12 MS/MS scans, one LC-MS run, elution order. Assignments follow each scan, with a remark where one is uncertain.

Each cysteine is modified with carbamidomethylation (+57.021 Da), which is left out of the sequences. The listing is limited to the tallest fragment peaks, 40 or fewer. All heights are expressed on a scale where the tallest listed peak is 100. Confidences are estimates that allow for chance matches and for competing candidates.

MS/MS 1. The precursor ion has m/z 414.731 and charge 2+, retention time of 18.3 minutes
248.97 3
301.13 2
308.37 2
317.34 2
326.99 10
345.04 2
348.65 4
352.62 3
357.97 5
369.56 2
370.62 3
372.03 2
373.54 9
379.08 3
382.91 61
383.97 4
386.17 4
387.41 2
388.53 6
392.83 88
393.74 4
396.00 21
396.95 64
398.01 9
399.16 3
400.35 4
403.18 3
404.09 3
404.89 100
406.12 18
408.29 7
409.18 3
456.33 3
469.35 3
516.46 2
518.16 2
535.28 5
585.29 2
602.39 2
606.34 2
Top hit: unassigned

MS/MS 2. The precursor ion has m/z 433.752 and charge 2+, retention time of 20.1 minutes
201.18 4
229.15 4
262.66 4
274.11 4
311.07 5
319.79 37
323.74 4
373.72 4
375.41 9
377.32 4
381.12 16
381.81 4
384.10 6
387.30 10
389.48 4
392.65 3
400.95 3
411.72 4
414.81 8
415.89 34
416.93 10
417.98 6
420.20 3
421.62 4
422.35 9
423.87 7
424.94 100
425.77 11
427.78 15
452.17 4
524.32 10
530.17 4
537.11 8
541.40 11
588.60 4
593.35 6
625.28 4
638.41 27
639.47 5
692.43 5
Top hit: VENHLVR 95%
Modifications: none; Intensity explained: 52%
What each peak is:
201.18 4 a2
229.15 4 b2
262.66 4 y4^2
274.11 4 unassigned
311.07 5 unassigned
319.79 37 y5^2
323.74 4 unassigned
373.72 4 unassigned
375.41 9 y6-H2O^2
377.32 4 unassigned
381.12 16 unassigned
381.81 4 unassigned
384.10 6 unassigned
387.30 10 y3
389.48 4 unassigned
392.65 3 unassigned
400.95 3 unassigned
411.72 4 unassigned
414.81 8 unassigned
415.89 34 unassigned
416.93 10 unassigned
417.98 6 unassigned
420.20 3 unassigned
421.62 4 unassigned
422.35 9 unassigned
423.87 7 unassigned
424.94 100 prec-H2O^2
425.77 11 unassigned
427.78 15 unassigned
452.17 4 unassigned
524.32 10 y4
530.17 4 unassigned
537.11 8 unassigned
541.40 11 unassigned
588.60 4 unassigned
593.35 6 b5
625.28 4 unassigned
638.41 27 y5
639.47 5 y5 iso1
692.43 5 b6

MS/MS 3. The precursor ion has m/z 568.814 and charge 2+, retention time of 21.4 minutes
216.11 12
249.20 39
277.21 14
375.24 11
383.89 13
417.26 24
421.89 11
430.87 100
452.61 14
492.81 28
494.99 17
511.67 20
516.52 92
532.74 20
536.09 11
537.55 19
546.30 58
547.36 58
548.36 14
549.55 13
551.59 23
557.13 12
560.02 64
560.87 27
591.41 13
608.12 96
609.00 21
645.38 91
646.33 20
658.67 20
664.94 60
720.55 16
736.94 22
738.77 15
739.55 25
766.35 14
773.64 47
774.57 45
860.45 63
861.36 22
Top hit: YLSKVEQNR 95%
Modifications: none; Intensity explained: 44%
What each peak is:
216.11 12 unassigned
249.20 39 a2
277.21 14 b2
375.24 11 unassigned
383.89 13 unassigned
417.26 24 y3
421.89 11 unassigned
430.87 100 y7^2
452.61 14 unassigned
492.81 28 unassigned
494.99 17 unassigned
511.67 20 unassigned
516.52 92 unassigned
532.74 20 unassigned
536.09 11 unassigned
537.55 19 unassigned
546.30 58 y4
547.36 58 unassigned
548.36 14 unassigned
549.55 13 unassigned
551.59 23 unassigned
557.13 12 unassigned
560.02 64 prec-H2O^2
560.87 27 unassigned
591.41 13 b5
608.12 96 unassigned
609.00 21 unassigned
645.38 91 y5
646.33 20 y5 iso1
658.67 20 unassigned
664.94 60 unassigned
720.55 16 b6
736.94 22 unassigned
738.77 15 unassigned
739.55 25 unassigned
766.35 14 unassigned
773.64 47 y6
774.57 45 unassigned
860.45 63 y7
861.36 22 y7 iso1

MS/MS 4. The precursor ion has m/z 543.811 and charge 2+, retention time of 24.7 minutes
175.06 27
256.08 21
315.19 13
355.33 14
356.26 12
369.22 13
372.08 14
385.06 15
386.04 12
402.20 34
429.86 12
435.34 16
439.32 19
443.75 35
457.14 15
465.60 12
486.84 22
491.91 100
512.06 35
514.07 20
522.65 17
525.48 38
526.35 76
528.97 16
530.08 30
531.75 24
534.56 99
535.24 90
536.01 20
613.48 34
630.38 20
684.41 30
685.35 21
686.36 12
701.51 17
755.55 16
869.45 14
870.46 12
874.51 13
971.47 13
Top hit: SLNAAVERAR 95%
Modifications: none; Intensity explained: 31%
What each peak is:
175.06 27 y1
256.08 21 unassigned
315.19 13 b3
355.33 14 unassigned
356.26 12 unassigned
369.22 13 b4-NH3
372.08 14 unassigned
385.06 15 unassigned
386.04 12 unassigned
402.20 34 y3
429.86 12 unassigned
435.34 16 unassigned
439.32 19 b5-H2O
443.75 35 y8^2
457.14 15 b5
465.60 12 unassigned
486.84 22 unassigned
491.91 100 unassigned
512.06 35 unassigned
514.07 20 unassigned
522.65 17 unassigned
525.48 38 unassigned
526.35 76 unassigned
528.97 16 unassigned
530.08 30 unassigned
531.75 24 unassigned
534.56 99 prec-H2O^2
535.24 90 unassigned
536.01 20 unassigned
613.48 34 unassigned
630.38 20 y5
684.41 30 y6-NH3
685.35 21 unassigned
686.36 12 unassigned
701.51 17 y6
755.55 16 unassigned
869.45 14 y8-NH3
870.46 12 unassigned
874.51 13 unassigned
971.47 13 unassigned

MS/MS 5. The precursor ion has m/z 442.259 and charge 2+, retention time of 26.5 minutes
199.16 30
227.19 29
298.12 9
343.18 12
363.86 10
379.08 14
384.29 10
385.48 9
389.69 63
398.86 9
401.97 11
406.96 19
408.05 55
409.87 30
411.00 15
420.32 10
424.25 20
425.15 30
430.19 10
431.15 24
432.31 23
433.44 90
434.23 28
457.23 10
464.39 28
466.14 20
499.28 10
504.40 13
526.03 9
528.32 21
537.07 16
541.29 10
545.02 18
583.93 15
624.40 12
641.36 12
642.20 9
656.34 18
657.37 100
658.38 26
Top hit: IIEANPAR 90%
Modifications: none; Intensity explained: 36%
What each peak is:
199.16 30 a2
227.19 29 b2
298.12 9 unassigned
343.18 12 y3
363.86 10 unassigned
379.08 14 unassigned
384.29 10 unassigned
385.48 9 unassigned
389.69 63 unassigned
398.86 9 unassigned
401.97 11 unassigned
406.96 19 unassigned
408.05 55 unassigned
409.87 30 unassigned
411.00 15 unassigned
420.32 10 unassigned
424.25 20 unassigned
425.15 30 unassigned
430.19 10 unassigned
431.15 24 unassigned
432.31 23 unassigned
433.44 90 prec-H2O^2
434.23 28 unassigned
457.23 10 y4
464.39 28 unassigned
466.14 20 unassigned
499.28 10 unassigned
504.40 13 unassigned
526.03 9 unassigned
528.32 21 y5
537.07 16 unassigned
541.29 10 b5
545.02 18 unassigned
583.93 15 unassigned
624.40 12 unassigned
641.36 12 unassigned
642.20 9 unassigned
656.34 18 unassigned
657.37 100 y6
658.38 26 y6 iso1

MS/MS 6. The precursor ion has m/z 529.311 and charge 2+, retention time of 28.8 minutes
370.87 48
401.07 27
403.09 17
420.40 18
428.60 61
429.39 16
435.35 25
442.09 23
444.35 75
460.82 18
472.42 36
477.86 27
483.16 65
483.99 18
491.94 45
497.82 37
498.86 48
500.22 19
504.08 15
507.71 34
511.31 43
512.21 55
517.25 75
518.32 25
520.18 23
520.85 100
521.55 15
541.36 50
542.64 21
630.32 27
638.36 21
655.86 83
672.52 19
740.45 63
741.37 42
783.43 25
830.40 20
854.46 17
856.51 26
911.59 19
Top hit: unknown

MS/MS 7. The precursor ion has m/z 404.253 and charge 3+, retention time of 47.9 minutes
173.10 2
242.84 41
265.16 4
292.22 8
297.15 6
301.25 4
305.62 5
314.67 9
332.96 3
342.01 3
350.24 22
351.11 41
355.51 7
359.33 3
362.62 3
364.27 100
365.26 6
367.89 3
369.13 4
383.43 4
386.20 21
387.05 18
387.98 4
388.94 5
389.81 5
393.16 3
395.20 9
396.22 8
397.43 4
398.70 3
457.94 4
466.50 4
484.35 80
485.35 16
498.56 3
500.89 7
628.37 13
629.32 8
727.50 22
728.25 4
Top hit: IRITGGEPLVR 10%; or LRLTGGEPLVR 10%; or IRLTGGEPLVR 10%
What each peak is for the leading candidate:
173.10 2 unassigned
242.84 41 b4^2 or y4^2
265.16 4 unassigned
292.22 8 unassigned
297.15 6 unassigned
301.25 4 unassigned
305.62 5 unassigned
314.67 9 unassigned
332.96 3 unassigned
342.01 3 unassigned
350.24 22 unassigned
351.11 41 unassigned
355.51 7 unassigned
359.33 3 unassigned
362.62 3 unassigned
364.27 100 y7^2 or b7^2
365.26 6 unassigned
367.89 3 unassigned
369.13 4 unassigned
383.43 4 b3
386.20 21 unassigned
387.05 18 unassigned
387.98 4 unassigned
388.94 5 unassigned
389.81 5 unassigned
393.16 3 unassigned
395.20 9 unassigned
396.22 8 unassigned
397.43 4 unassigned
398.70 3 unassigned
457.94 4 unassigned
466.50 4 unassigned
484.35 80 y4 or b4
485.35 16 unassigned
498.56 3 unassigned
500.89 7 unassigned
628.37 13 unassigned
629.32 8 unassigned
727.50 22 y7 or b7
728.25 4 unassigned

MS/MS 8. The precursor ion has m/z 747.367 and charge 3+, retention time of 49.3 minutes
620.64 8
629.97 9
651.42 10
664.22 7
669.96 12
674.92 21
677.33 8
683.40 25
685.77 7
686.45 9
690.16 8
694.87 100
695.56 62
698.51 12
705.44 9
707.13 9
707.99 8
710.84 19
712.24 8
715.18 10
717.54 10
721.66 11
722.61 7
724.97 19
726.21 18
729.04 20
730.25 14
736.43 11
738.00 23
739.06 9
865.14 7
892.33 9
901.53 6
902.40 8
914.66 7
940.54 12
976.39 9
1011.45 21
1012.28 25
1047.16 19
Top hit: not identified

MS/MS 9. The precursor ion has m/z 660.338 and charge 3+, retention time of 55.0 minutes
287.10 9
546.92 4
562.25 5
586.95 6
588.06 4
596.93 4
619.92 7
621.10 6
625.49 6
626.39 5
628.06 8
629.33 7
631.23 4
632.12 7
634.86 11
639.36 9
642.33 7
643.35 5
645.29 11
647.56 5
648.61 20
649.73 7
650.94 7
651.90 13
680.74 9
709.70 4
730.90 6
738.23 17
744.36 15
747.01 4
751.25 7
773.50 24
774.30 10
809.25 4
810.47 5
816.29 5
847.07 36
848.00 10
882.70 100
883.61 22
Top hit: SQAFADGELRQTLNCIR 95%
Modifications: only the fixed ones; Intensity explained: 47%
What each peak is:
287.10 9 b3
546.92 4 unassigned
562.25 5 y4
586.95 6 unassigned
588.06 4 unassigned
596.93 4 unassigned
619.92 7 unassigned
621.10 6 unassigned
625.49 6 unassigned
626.39 5 unassigned
628.06 8 unassigned
629.33 7 unassigned
631.23 4 unassigned
632.12 7 unassigned
634.86 11 unassigned
639.36 9 unassigned
642.33 7 unassigned
643.35 5 unassigned
645.29 11 unassigned
647.56 5 unassigned
648.61 20 unassigned
649.73 7 unassigned
650.94 7 unassigned
651.90 13 y10^2
680.74 9 y11^2
709.70 4 unassigned
730.90 6 unassigned
738.23 17 y12^2
744.36 15 unassigned
747.01 4 unassigned
751.25 7 unassigned
773.50 24 y13^2
774.30 10 unassigned
809.25 4 unassigned
810.47 5 unassigned
816.29 5 unassigned
847.07 36 y14^2
848.00 10 unassigned
882.70 100 y15^2
883.61 22 unassigned

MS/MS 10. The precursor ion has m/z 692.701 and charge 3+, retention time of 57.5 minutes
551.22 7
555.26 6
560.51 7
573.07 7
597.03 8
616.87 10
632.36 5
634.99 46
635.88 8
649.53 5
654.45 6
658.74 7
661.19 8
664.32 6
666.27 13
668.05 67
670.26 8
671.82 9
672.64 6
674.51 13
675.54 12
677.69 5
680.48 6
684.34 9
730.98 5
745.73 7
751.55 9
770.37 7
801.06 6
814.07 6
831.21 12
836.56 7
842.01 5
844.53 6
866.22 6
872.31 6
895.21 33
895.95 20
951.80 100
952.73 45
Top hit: QLLGYVVAEDGADASGLLER 40%
What each peak is:
551.22 7 unassigned
555.26 6 unassigned
560.51 7 unassigned
573.07 7 unassigned
597.03 8 unassigned
616.87 10 y12^2
632.36 5 unassigned
634.99 46 unassigned
635.88 8 unassigned
649.53 5 unassigned
654.45 6 unassigned
658.74 7 unassigned
661.19 8 unassigned
664.32 6 unassigned
666.27 13 b13^2
668.05 67 unassigned
670.26 8 unassigned
671.82 9 unassigned
672.64 6 unassigned
674.51 13 y6 or b6
675.54 12 unassigned
677.69 5 unassigned
680.48 6 unassigned
684.34 9 unassigned
730.98 5 unassigned
745.73 7 unassigned
751.55 9 y15^2
770.37 7 unassigned
801.06 6 unassigned
814.07 6 unassigned
831.21 12 unassigned
836.56 7 unassigned
842.01 5 unassigned
844.53 6 b8
866.22 6 unassigned
872.31 6 unassigned
895.21 33 unassigned
895.95 20 unassigned
951.80 100 b19^2
952.73 45 unassigned

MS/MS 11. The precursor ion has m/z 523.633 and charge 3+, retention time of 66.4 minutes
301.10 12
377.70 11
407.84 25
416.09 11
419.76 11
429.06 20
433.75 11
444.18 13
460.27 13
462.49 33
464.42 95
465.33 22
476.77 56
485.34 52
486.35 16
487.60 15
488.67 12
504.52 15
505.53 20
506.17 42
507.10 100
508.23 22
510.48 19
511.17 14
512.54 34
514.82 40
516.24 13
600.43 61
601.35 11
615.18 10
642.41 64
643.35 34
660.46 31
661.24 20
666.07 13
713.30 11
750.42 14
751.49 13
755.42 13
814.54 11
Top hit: ASQELLITLDPNVR 90%
Modifications: none; Intensity explained: 31%
What each peak is:
301.10 12 unassigned
377.70 11 unassigned
407.84 25 y7^2
416.09 11 b4
419.76 11 unassigned
429.06 20 b8^2
433.75 11 unassigned
444.18 13 unassigned
460.27 13 unassigned
462.49 33 unassigned
464.42 95 y8^2
465.33 22 unassigned
476.77 56 unassigned
485.34 52 y4
486.35 16 y4 iso1
487.60 15 unassigned
488.67 12 unassigned
504.52 15 unassigned
505.53 20 unassigned
506.17 42 unassigned
507.10 100 unassigned
508.23 22 unassigned
510.48 19 unassigned
511.17 14 unassigned
512.54 34 unassigned
514.82 40 unassigned
516.24 13 unassigned
600.43 61 y5
601.35 11 y5 iso1
615.18 10 unassigned
642.41 64 unassigned
643.35 34 unassigned
660.46 31 unassigned
661.24 20 unassigned
666.07 13 unassigned
713.30 11 y6
750.42 14 unassigned
751.49 13 unassigned
755.42 13 b7
814.54 11 y7

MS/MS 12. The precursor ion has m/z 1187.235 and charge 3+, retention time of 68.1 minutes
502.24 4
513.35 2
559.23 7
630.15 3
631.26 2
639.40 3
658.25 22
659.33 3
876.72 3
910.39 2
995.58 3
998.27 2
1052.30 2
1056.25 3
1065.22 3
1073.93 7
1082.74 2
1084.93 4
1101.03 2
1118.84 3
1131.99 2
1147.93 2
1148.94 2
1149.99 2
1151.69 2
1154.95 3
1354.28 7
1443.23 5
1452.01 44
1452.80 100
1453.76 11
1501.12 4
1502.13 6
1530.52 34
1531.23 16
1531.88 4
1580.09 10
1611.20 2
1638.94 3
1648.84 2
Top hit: AAEMVGVPVENSSWLSAHLGNGCSTCAIVNGESR 60%
What each peak is:
502.24 4 b5
513.35 2 unassigned
559.23 7 b6
630.15 3 unassigned
631.26 2 unassigned
639.40 3 unassigned
658.25 22 b7
659.33 3 b7 iso1
876.72 3 unassigned
910.39 2 unassigned
995.58 3 y19^2
998.27 2 unassigned
1052.30 2 y20^2
1056.25 3 unassigned
1065.22 3 unassigned
1073.93 7 unassigned
1082.74 2 unassigned
1084.93 4 unassigned
1101.03 2 unassigned
1118.84 3 unassigned
1131.99 2 unassigned
1147.93 2 unassigned
1148.94 2 unassigned
1149.99 2 unassigned
1151.69 2 unassigned
1154.95 3 unassigned
1354.28 7 unassigned
1443.23 5 unassigned
1452.01 44 y27^2
1452.80 100 unassigned
1453.76 11 unassigned
1501.12 4 y28^2
1502.13 6 unassigned
1530.52 34 unassigned
1531.23 16 unassigned
1531.88 4 unassigned
1580.09 10 unassigned
1611.20 2 unassigned
1638.94 3 unassigned
1648.84 2 unassigned

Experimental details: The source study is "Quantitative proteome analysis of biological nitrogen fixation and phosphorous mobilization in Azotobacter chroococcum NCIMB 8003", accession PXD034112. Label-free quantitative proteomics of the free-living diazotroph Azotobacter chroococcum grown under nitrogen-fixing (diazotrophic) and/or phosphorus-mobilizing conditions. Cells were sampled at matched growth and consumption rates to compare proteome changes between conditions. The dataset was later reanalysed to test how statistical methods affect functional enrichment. Proteolytic enzyme: trypsin. Acquisition: CID on Orbitrap Fusion. Fragments were measured at unit resolution, so match them within 0.5 m/z.